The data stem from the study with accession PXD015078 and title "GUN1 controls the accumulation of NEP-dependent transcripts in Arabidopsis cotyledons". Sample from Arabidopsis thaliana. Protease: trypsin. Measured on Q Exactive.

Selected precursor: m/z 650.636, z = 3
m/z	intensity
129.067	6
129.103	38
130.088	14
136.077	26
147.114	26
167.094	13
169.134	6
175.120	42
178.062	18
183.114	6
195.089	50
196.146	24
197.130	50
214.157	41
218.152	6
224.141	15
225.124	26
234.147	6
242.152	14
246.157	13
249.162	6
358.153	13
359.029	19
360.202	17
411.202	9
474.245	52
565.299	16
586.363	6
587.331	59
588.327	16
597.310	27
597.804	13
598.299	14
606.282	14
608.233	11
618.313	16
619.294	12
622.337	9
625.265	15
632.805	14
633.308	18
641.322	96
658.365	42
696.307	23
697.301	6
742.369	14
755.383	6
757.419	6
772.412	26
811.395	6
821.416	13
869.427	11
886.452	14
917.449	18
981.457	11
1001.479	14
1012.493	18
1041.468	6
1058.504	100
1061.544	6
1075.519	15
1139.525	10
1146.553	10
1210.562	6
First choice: GHYLN[-17.0265]ATAGTC[+57.0215]EEM[+15.9949]IKR
Probability correct: 20%
Competing matches: GHYLN[-17.0265]ATAGTC[+57.0215]EEM[+15.9949]LKR (20%)
Annotation for the leading candidate: 136.077 immonium Y, 167.094 a2+, 175.120 y1+, 195.089 b2+, 358.153 b3+, 821.416 y6+, 981.457 y7+, 1075.519 y9-CH4SO+, 1139.525 y9+, 1210.562 y10+